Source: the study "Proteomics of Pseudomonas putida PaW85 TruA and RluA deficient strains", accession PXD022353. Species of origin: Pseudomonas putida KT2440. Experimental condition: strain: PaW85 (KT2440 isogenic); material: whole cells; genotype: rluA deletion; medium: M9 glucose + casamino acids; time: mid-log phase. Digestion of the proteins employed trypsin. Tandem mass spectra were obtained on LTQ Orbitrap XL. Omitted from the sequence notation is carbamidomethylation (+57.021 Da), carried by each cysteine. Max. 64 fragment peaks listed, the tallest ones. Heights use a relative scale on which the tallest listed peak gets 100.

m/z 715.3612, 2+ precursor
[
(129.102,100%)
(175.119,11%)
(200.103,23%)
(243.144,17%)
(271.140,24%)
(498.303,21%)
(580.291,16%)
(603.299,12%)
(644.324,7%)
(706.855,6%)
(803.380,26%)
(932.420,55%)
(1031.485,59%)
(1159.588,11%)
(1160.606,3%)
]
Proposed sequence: AAGAKVEAEWNQR
Estimated probability: 0.99
Modified residues: none | Theoretical neutral mass: 1428.7110 Da | Mass error: -2.2 ppm | Intensity explained: 74% | Protein: Transketolase (tktA, Q88D62) | Protein positions: 297-309 | Measured neutral mass: 1428.708 Da | Order taken from the database: A8-E9, W10-Q12
Ions assigned: y1 = 175.119 | b3 = 200.103 | a4 = 243.144 | b4 = 271.140 | b6 = 498.303 | y9^2+ = 580.291 | y4 = 603.299 | y11^2+ = 644.324 | p-NH3^2+ = 706.855 | y6 = 803.380 | y7 = 932.420 | y8 = 1031.485 | y9 = 1159.588